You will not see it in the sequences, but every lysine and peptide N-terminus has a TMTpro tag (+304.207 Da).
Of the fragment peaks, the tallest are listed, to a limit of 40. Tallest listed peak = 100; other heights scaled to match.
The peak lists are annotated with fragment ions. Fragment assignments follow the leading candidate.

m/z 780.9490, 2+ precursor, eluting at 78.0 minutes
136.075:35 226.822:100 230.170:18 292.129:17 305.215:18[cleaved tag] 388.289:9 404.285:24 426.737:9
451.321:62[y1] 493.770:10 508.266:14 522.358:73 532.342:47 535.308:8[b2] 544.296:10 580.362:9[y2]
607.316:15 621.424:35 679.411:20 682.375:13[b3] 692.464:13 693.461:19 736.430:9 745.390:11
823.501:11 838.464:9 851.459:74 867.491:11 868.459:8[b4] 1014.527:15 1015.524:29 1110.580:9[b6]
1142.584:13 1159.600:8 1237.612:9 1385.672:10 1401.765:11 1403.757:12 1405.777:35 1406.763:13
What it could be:
1. TEFWLEK	good
Formula: C62[13C]14H115N11[15N]4O19
Calculated monoisotopic mass: 1559.8845 Da
Intensity explained: 15%
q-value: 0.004

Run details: Cleavage enzyme: trypsin. Instrument for these spectra: Orbitrap Fusion Lumos.